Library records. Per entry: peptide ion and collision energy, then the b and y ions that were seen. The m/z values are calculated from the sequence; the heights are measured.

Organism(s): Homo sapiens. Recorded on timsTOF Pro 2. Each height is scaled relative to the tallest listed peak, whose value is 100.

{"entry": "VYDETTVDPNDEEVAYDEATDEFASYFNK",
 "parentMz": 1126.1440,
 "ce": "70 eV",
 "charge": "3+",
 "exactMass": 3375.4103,
 "x": [1770.749, 1606.676, 1221.542, 1005.468, 876.425, 658.320, 571.287, 507.209, 408.224, 378.166],
 "int": [10, 12, 21, 48, 79, 41, 65, 100, 91, 59],
 "assignment": ["y15", "b14", "y10", "y8", "y7", "y5", "y4", "b4", "y3", "b3"]}

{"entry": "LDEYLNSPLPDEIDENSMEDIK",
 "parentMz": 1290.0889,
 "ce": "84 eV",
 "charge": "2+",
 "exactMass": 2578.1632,
 "x": [1945.870, 1831.827, 1744.795, 1743.796, 1647.742, 1614.753, 1534.658, 1437.605, 1386.642, 1322.578, 1193.535, 1080.451, 1045.520, 965.424, 932.436, 836.382, 835.383, 748.351, 722.339, 635.307, 634.308, 521.224, 504.266, 375.224, 358.161, 260.197, 229.118],
 "int": [29, 33, 65, 14, 12, 15, 69, 74, 10, 13, 27, 35, 32, 34, 32, 100, 90, 50, 36, 29, 68, 68, 64, 33, 82, 39, 62],
 "assignment": ["y17", "y16", "y15", "b15", "y14", "b14", "y13", "y12", "b12", "y11", "y10", "y9", "b9", "y8", "b8", "y7", "b7", "b6", "y6", "y5", "b5", "b4", "y4", "y3", "b3", "y2", "b2"]}

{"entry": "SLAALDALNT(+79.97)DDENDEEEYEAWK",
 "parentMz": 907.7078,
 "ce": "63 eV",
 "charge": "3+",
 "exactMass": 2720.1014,
 "x": [1896.738, 1671.629, 1638.653, 1556.602, 1523.626, 1441.575, 1409.583, 1312.533, 1280.541, 1198.490, 1165.514, 1083.463, 1075.907, 1050.487, 1040.389, 983.847, 954.420, 926.825, 869.473, 825.378, 778.805, 755.430, 721.291, 696.335, 656.770, 642.346, 571.309, 542.235, 533.272, 456.282, 404.229, 343.198, 333.192, 272.160, 201.123],
 "int": [15, 10, 15, 19, 8, 4, 15, 17, 11, 37, 15, 25, 32, 25, 32, 26, 43, 14, 4, 72, 22, 37, 34, 61, 28, 43, 31, 23, 46, 32, 52, 63, 50, 100, 6],
 "assignment": ["b17", "y13", "b15", "y12", "b14", "y11", "b13", "y10", "b12", "y9", "b11", "y8", "y17++", "b10", "y16++", "y15++", "y7", "y14++", "b9", "y6", "y12++", "b8", "y11++", "y5", "y10++", "b7", "b6", "y8++", "y4", "b5", "y3", "b4", "y2", "b3", "b2"]}

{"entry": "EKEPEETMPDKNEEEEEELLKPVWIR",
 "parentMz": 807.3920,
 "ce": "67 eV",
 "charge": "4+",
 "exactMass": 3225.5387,
 "x": [1912.965, 1815.759, 1798.922, 1540.837, 1307.639, 1127.073, 1101.947, 1037.426, 1024.667, 974.414, 911.583, 843.373, 835.443, 798.498, 770.922, 742.325, 670.404, 573.351, 474.282, 387.187, 288.203],
 "int": [9, 53, 30, 18, 40, 66, 52, 54, 41, 30, 67, 19, 52, 100, 68, 79, 94, 40, 36, 62, 23],
 "assignment": ["y15", "b15", "y14", "y12", "y21++", "y18++", "b18++", "b17++", "y8", "b8", "y7", "b7", "y13++", "y6", "y12++", "b6", "y5", "y4", "y3", "b3", "y2"]}

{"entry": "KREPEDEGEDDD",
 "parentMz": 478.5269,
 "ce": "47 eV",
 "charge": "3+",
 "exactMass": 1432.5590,
 "x": [1070.475, 941.432, 884.411, 755.368, 640.341, 511.299, 414.246, 320.674, 285.203],
 "int": [72, 13, 47, 100, 29, 63, 89, 82, 90],
 "assignment": ["b9", "b8", "b7", "b6", "b5", "b4", "b3", "b5++", "b2"]}

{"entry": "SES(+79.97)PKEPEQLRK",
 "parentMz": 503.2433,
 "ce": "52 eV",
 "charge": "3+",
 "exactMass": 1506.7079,
 "x": [1124.642, 1027.589, 899.495, 770.452, 738.271, 673.399, 609.228, 544.357, 514.298, 481.133, 450.251, 418.165, 416.298, 385.730, 384.080, 337.203, 303.214, 217.082],
 "int": [15, 14, 34, 100, 17, 57, 11, 88, 18, 14, 13, 15, 29, 16, 34, 15, 27, 17],
 "assignment": ["y9", "y8", "y7", "y6", "b6", "y5", "b5", "y4", "y8++", "b4", "y7++", "b7++", "y3", "y6++", "b3", "y5++", "y2", "b2"]}

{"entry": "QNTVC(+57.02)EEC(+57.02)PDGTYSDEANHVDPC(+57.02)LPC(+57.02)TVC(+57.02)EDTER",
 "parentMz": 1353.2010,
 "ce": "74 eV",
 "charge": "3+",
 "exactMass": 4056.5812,
 "x": [1942.242, 1857.723, 1808.189, 1751.703, 1663.652, 1636.676, 1599.131, 1396.547, 1266.509, 1211.463, 1021.371, 809.309, 649.279, 603.255, 520.236, 344.156, 243.109],
 "int": [48, 100, 34, 29, 75, 41, 28, 55, 53, 92, 43, 42, 40, 71, 64, 89, 28],
 "assignment": ["b33++", "y31++", "y30++", "y14", "y28++", "y13", "y27++", "b24++", "y10", "b21++", "b8", "y6", "y5", "b5", "y4", "b3", "b2"]}

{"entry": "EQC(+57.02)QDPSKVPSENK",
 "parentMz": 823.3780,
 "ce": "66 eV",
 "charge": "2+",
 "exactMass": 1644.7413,
 "x": [1499.643, 1388.647, 1385.600, 1256.558, 1228.617, 1169.526, 1100.558, 1072.473, 985.531, 973.404, 888.479, 845.309, 801.446, 758.277, 673.352, 661.225, 574.283, 546.198, 477.230, 418.139, 390.198, 261.156, 258.108],
 "int": [22, 26, 15, 18, 27, 18, 7, 25, 35, 25, 23, 14, 19, 34, 30, 24, 100, 15, 27, 43, 29, 27, 32],
 "assignment": ["b13", "y12", "b12", "b11", "y11", "b10", "y10", "b9", "y9", "b8", "y8", "b7", "y7", "b6", "y6", "b5", "y5", "b4", "y4", "b3", "y3", "y2", "b2"]}

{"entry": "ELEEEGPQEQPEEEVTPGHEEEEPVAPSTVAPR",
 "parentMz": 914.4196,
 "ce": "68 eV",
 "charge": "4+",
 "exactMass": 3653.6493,
 "x": [1902.919, 1801.871, 1704.819, 1653.676, 1524.634, 1513.205, 1510.738, 1464.631, 1429.112, 1395.591, 1381.696, 1331.052, 1307.617, 1266.548, 1266.530, 1252.653, 1243.588, 1195.061, 1169.496, 1137.488, 1130.540, 1123.611, 1072.966, 1066.019, 1041.437, 1001.497, 994.568, 951.963, 912.395, 901.439, 897.515, 824.402, 798.447, 784.336, 727.410, 687.283, 630.357, 630.262, 543.325, 501.219, 497.788, 442.277, 399.727, 372.177, 364.208, 343.209, 272.172, 272.166, 243.134],
 "int": [4, 8, 5, 6, 10, 14, 3, 8, 13, 13, 11, 10, 10, 8, 11, 8, 15, 16, 14, 15, 6, 12, 9, 11, 9, 9, 30, 25, 11, 13, 14, 14, 40, 9, 100, 15, 38, 24, 46, 12, 23, 35, 17, 15, 18, 27, 21, 7, 26],
 "assignment": ["y18", "y17", "y16", "b14", "b13", "y28++", "y14", "b26++", "b25++", "b12", "y13", "b23++", "y24++", "b11", "b22++", "y12", "y23++", "y22++", "b10", "b20++", "y21++", "y11", "b19++", "y20++", "b9", "y19++", "y10", "y18++", "b8", "y17++", "y9", "y15++", "y8", "b7", "y7", "b6", "y6", "b5", "y5", "b4", "y10++", "y4", "y8++", "b3", "y7++", "y3", "y2", "y5++", "b2"]}

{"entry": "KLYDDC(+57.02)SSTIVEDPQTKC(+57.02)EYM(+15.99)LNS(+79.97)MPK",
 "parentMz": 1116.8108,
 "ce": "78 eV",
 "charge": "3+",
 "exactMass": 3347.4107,
 "x": [1597.646, 1357.565, 969.398, 969.396, 882.366, 876.393, 799.327, 769.331, 656.247, 542.204, 485.203, 398.171],
 "int": [41, 48, 40, 65, 51, 51, 25, 52, 60, 84, 100, 85],
 "assignment": ["y12", "y22++", "b8", "y15++", "b7", "b15++", "y12++", "y6", "y5", "y4", "b8++", "b6++"]}

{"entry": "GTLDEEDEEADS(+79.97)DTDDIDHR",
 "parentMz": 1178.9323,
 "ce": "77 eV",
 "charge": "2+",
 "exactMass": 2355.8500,
 "x": [1597.565, 1486.474, 1371.447, 1339.480, 1268.443, 1153.416, 986.417, 889.342, 871.390, 770.343, 760.300, 655.316, 645.273, 540.289, 516.230, 427.205, 387.187, 312.178],
 "int": [22, 17, 20, 25, 19, 19, 17, 14, 24, 16, 20, 20, 25, 34, 17, 44, 21, 100],
 "assignment": ["y13", "b13", "b12", "y11", "y10", "y9", "y8", "b8", "y7", "y6", "b7", "y5", "b6", "y4", "b5", "y3", "b4", "y2"]}

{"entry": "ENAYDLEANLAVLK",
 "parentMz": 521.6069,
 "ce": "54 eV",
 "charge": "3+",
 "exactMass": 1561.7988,
 "x": [857.509, 728.466, 706.304, 657.429, 593.220, 543.386, 478.193, 430.302, 359.265, 315.130, 260.197, 244.093, 147.113],
 "int": [46, 93, 44, 22, 41, 69, 38, 53, 86, 62, 100, 75, 50],
 "assignment": ["y8", "y7", "b6", "y6", "b5", "y5", "b4", "y4", "y3", "b3", "y2", "b2", "y1"]}

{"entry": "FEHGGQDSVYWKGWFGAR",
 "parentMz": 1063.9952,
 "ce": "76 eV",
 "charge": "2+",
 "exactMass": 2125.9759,
 "x": [1713.813, 1656.792, 1269.653, 1170.584, 1007.521, 858.338, 821.442, 771.306, 693.347, 656.279, 450.246, 414.177],
 "int": [24, 23, 12, 12, 57, 40, 30, 63, 32, 36, 46, 100],
 "assignment": ["y15", "y14", "y10", "y9", "y8", "b8", "y7", "b7", "y6", "b6", "y4", "b3"]}

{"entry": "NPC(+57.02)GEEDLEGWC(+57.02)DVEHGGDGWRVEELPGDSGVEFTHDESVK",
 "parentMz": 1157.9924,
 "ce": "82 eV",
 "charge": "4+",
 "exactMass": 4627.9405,
 "x": [1506.671, 1334.622, 1247.590, 1208.574, 1091.500, 962.458, 915.351, 815.389, 802.267, 725.328, 714.342, 577.283, 558.198, 546.254, 462.256],
 "int": [58, 53, 48, 55, 83, 26, 81, 100, 68, 92, 64, 26, 38, 79, 13],
 "assignment": ["y14", "y12", "y11", "y21++", "y9", "y8", "b8", "y7", "b7", "y13++", "y6", "y5", "b5", "y9++", "y4"]}